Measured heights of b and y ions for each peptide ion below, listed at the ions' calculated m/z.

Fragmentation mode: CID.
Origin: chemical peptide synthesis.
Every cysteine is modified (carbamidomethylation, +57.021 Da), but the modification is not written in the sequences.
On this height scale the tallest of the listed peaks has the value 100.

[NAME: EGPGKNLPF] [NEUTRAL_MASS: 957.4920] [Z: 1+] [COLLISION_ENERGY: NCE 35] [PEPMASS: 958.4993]
|m/z|int|assignment|
|:-:|:-:|:-:|
|696.367|100|b7|
|829.457|27|y8|
|772.435|19|y7|
|469.241|4|b5|
|583.283|4|b6|
|793.420|4|b8|
|618.361|3|y5|
$$$$

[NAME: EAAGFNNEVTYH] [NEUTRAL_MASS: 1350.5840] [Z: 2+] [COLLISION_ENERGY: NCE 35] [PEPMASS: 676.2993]
|m/z|int|assignment|
|:-:|:-:|:-:|
|876.385|100|y7|
|576.259|62|y10^2|
|420.188|61|y3|
|762.342|34|y6|
|519.256|32|y4|
|1080.474|27|y9|
|648.299|24|y5|
|1023.453|18|y8|
|540.741|16|y9^2|
|512.230|13|y8^2|
|319.140|12|y2|
|1151.512|11|y10|
|932.411|9|b9|
|476.214|7|b5|
|611.778|6|y11^2|
|833.342|5|b8|
|272.124|3|b3|
|438.696|3|y7^2|
|590.257|3|b6|
|1196.522|3|b11|
|329.146|2|b4|
|704.300|2|b7|
|1033.458|2|b10|
|201.087|1|b2|
$$$$

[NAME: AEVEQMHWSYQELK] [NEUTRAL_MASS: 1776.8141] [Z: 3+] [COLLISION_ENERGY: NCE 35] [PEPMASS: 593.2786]
|m/z|int|assignment|
|:-:|:-:|:-:|
|789.375|100|y12^2|
|739.840|24|y11^2|
|201.087|8|b2|
|675.319|4|y10^2|
|853.896|3|y13^2|
|300.155|2|b3|
|545.769|2|y8^2|
|611.290|2|y9^2|
|759.820|1|b12^2|
$$$$

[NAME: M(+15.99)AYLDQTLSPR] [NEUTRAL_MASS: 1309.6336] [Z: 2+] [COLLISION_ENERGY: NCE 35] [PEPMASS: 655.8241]
|m/z|int|assignment|
|:-:|:-:|:-:|
|359.204|100|y3|
|929.505|71|y8|
|816.421|65|y7|
|952.444|61|b8|
|382.143|41|b3|
|1092.568|40|y9|
|1039.476|36|b9|
|272.172|35|y2|
|701.394|23|y6|
|573.336|21|y5|
|495.227|18|b4|
|610.254|17|b5|
|472.288|15|y4|
|219.080|12|b2|
|546.788|10|y9^2|
|839.360|10|b7|
|738.313|9|b6|
|1163.605|3|y10|
|582.306|2|y10^2|
|1136.529|2|b10|
$$$$

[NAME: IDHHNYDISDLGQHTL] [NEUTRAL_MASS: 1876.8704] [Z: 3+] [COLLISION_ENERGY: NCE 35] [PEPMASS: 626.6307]
|m/z|int|assignment|
|:-:|:-:|:-:|
|549.775|100|y10^2|
|504.730|87|b8^2|
|605.760|83|b10^2|
|555.289|74|y5|
|662.302|61|b11^2|
|233.150|48|y2|
|870.432|48|y8|
|548.246|43|b9^2|
|783.400|43|y7|
|448.188|39|b7^2|
|668.373|30|y6|
|690.813|17|b12^2|
|754.842|17|b13^2|
|390.675|13|b6^2|
|492.261|13|y9^2|
|895.369|13|b7|
|370.208|9|y3|
|435.719|9|y8^2|
|498.267|9|y4|
|503.236|9|b4|
|617.279|9|b5|
|873.895|9|b15^2|
|983.516|9|y9|
|1008.453|9|b8|
|392.203|4|y7^2|
|882.900|4|y15^2|
|1098.543|4|y10|
$$$$

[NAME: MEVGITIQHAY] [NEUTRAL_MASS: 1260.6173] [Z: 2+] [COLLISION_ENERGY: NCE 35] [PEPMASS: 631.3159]
|m/z|int|assignment|
|:-:|:-:|:-:|
|732.367|100|y6|
|540.779|68|b10^2|
|902.473|59|y8|
|1001.541|57|y9|
|501.274|36|y9^2|
|261.090|35|b2|
|530.264|30|b5|
|518.236|24|y4|
|360.159|20|b3|
|390.177|16|y3|
|845.452|14|y7|
|417.180|9|b4|
|423.229|6|y7^2|
|505.260|6|b9^2|
|744.396|6|b7|
|872.455|6|b8|
|1009.514|6|b9|
|1080.551|5|b10|
|565.796|3|y10^2|
|1130.584|3|y10|
|182.081|2|y1|
|253.118|2|y2|
|451.740|2|y8^2|
$$$$

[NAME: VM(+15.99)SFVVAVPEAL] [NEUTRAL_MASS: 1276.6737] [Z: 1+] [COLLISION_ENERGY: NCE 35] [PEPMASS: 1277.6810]
|m/z|int|assignment|
|:-:|:-:|:-:|
|849.454|100|b8|
|750.385|26|b7|
|1146.586|21|b11|
|679.348|6|b6|
|580.280|3|b5|
|1075.549|3|b10|
|429.234|2|y4|
|599.340|2|y6|
|481.212|1|b4|
|528.303|1|y5|
$$$$

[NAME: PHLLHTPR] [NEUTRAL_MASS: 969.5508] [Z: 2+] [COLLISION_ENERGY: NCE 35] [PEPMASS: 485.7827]
|m/z|int|assignment|
|:-:|:-:|:-:|
|736.446|100|y6|
|235.119|87|b2|
|437.256|77|y7^2|
|623.362|52|y5|
|510.278|38|y4|
|373.219|21|y3|
|272.172|19|y2|
|461.287|19|b4|
|348.203|18|b3|
|598.346|18|b5|
|796.446|17|b7|
|175.119|15|y1|
|699.394|8|b6|
|873.505|5|y7|
|255.643|3|y4^2|
|350.200|3|b6^2|
|368.727|3|y6^2|
|398.727|3|b7^2|
|312.185|1|y5^2|
$$$$

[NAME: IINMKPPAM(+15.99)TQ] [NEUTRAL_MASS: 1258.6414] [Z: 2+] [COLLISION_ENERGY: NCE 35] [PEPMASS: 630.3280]
|m/z|int|assignment|
|:-:|:-:|:-:|
|660.302|100|y6|
|600.354|44|b5|
|1033.480|29|y9|
|472.259|27|b4|
|788.397|20|y7|
|341.218|15|b3|
|1012.532|12|b9|
|1113.579|9|b10|
|517.244|7|y9^2|
|227.175|6|b2|
|919.438|6|y8|
|557.293|5|b10^2|
|248.124|4|y2|
|865.496|4|b8|
|573.786|3|y10^2|
|395.159|2|y3|
|397.733|2|b7^2|
|433.252|2|b8^2|
|460.222|2|y8^2|
|563.249|2|y5|
|506.770|1|b9^2|
|697.407|1|b6|
$$$$

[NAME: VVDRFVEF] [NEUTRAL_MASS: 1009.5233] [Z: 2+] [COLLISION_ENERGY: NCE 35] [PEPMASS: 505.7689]
|m/z|int|assignment|
|:-:|:-:|:-:|
|845.452|100|b7|
|716.409|91|b6|
|423.229|44|b7^2|
|812.394|41|y6|
|166.086|36|y1|
|295.129|20|y2|
|199.144|12|b2|
|617.341|8|b5|
|358.708|6|b6^2|
|394.197|5|y3|
|470.272|5|b4|
|697.367|3|y5|
|314.171|2|b3|
|456.235|2|y7^2|
|541.266|2|y4|
|911.462|2|y7|
$$$$

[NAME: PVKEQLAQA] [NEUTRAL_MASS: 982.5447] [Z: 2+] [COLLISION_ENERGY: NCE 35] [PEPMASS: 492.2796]
|m/z|int|assignment|
|:-:|:-:|:-:|
|447.756|100|b8^2|
|766.446|61|b7|
|787.431|51|y7|
|695.409|33|b6|
|454.266|17|b4|
|218.114|16|y2|
|582.325|16|b5|
|659.336|13|y6|
|197.128|9|b2|
|289.151|9|y3|
|325.223|8|b3|
|383.727|8|b7^2|
|402.235|8|y4|
|530.293|6|y5|
|886.499|5|y8|
|443.753|3|y8^2|
|348.208|2|b6^2|
|394.219|2|y7^2|
|894.504|1|b8|
$$$$

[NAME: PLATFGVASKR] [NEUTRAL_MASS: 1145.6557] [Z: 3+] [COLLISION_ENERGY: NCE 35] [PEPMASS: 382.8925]
|m/z|int|assignment|
|:-:|:-:|:-:|
|468.767|100|y9^2|
|525.309|51|y10^2|
|461.283|33|y4|
|211.144|15|b2|
|433.248|13|y8^2|
|587.319|13|b6|
|231.145|12|y4^2|
|390.246|12|y3|
|309.190|7|y6^2|
|280.679|5|y5^2|
|617.373|5|y6|
|175.119|4|y1|
|282.181|3|b3|
|303.214|3|y2|
|560.352|3|y5|
|686.387|3|b7|
|195.627|2|y3^2|
|530.297|2|b5|
|764.441|2|y7|
$$$$

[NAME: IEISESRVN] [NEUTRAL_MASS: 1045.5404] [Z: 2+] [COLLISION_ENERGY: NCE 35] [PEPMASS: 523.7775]
|m/z|int|assignment|
|:-:|:-:|:-:|
|804.421|100|y7|
|691.337|67|y6|
|243.134|56|b2|
|475.262|29|y4|
|914.494|27|b8|
|604.305|18|y5|
|356.218|15|b3|
|402.714|15|y7^2|
|815.426|13|b7|
|443.250|9|b4|
|457.751|7|b8^2|
|467.235|7|y8^2|
|572.293|7|b5|
|659.325|7|b6|
|388.230|6|y3|
|408.217|6|b7^2|
|232.129|4|y2|
|933.464|4|y8|
$$$$